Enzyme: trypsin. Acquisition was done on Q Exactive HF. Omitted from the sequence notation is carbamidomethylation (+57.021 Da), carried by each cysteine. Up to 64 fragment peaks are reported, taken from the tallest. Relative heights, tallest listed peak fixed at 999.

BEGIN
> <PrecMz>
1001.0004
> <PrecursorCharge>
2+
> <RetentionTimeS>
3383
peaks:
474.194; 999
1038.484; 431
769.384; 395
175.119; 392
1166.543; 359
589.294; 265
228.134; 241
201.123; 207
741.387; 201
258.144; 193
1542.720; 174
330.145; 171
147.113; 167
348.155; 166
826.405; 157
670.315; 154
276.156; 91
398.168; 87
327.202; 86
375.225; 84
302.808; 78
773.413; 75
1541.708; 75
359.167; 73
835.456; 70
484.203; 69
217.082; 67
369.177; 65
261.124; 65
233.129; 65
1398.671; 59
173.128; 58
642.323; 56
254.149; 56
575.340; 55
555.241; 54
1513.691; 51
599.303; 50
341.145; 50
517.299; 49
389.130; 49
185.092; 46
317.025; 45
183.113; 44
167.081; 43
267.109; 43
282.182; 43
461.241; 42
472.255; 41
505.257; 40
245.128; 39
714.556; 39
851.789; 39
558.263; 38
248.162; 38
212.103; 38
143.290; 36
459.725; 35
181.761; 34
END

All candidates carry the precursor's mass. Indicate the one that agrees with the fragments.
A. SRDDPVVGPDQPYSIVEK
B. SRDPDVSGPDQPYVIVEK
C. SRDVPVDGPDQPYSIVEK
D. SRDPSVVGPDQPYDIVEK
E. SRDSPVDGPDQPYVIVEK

Option: A; peptide: SRDDPVVGPDQPYSIVEK.

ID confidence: 99%
Peak labels: 147.113 y1 | 276.156 y2 | 375.225 y3 | 575.340 y5 | 835.456 y7 | 359.167 b3 | 474.194 b4 | 670.315 b6 | 769.384 b7 | 826.405 b8 | 1038.484 b10 | 1166.543 b11 | 1513.691 b14 | 258.144 y2-H2O | 642.323 a6 | 741.387 a7 | 173.128 internal-SI-CO | 183.113 internal-SI-H2O | 201.123 internal-SI | 233.129 internal-PY-CO | 254.149 internal-VGP | 261.124 internal-PY | 330.145 internal-PYS-H2O | 341.145 internal-PDQ | 348.155 internal-PYS | 369.177 internal-VGPD | 398.168 internal-GPDQ | 461.241 internal-PYSI